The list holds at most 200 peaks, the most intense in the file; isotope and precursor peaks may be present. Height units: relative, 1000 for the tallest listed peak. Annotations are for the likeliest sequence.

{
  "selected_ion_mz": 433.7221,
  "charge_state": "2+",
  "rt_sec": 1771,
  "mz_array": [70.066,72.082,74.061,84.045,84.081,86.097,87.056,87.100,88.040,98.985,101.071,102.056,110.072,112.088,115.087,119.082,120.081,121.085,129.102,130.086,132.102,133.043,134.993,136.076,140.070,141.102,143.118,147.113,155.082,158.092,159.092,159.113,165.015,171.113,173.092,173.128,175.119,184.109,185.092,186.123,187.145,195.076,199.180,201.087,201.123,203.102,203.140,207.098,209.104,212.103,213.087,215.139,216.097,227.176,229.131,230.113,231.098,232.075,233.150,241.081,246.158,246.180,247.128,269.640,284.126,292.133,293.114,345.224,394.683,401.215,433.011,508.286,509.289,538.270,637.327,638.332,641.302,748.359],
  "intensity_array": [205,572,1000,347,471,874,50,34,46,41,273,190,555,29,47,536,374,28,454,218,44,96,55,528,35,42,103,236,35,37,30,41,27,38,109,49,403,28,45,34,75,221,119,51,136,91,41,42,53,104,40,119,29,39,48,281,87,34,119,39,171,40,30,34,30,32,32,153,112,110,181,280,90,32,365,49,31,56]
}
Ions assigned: 175.119 [y1 +R], 246.158 [y2 +A], 345.224 [y3 +V], 508.286 [y4 +Y], 637.327 [y5 +E], 230.113 [b2 +TQ], 158.092 [y1-NH3], 229.131 [y2-NH3], 748.359 [y6-NH3], 212.103 [b2-H2O], 213.087 [b2-NH3], 74.061 [a1], 72.082 [Imm-V], 84.045 [Imm-E-H2O], 101.071 [Imm-Q], 102.056 [Imm-E], 112.088 [Imm-R-NH3], 136.076 [Imm-Y], 509.289 [y4 13C], 638.332 [y5 13C]
Shortlist:
1. TQEYVAR: 0.99
PTMs: none | Molecular formula: C37H59N11O13 | Mass error: +0.3 ppm | Share of listed intensity explained: 42% | Bonds covered: 5 of 6 | Precursor neutral mass: 865.430 Da

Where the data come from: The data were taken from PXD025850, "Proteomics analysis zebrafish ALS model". Sample species: Danio rerio. Recorded for this sample: material: whole larvae; time: 6 days post fertilization. The enzyme used for digestion was trypsin. Recorded on Q Exactive.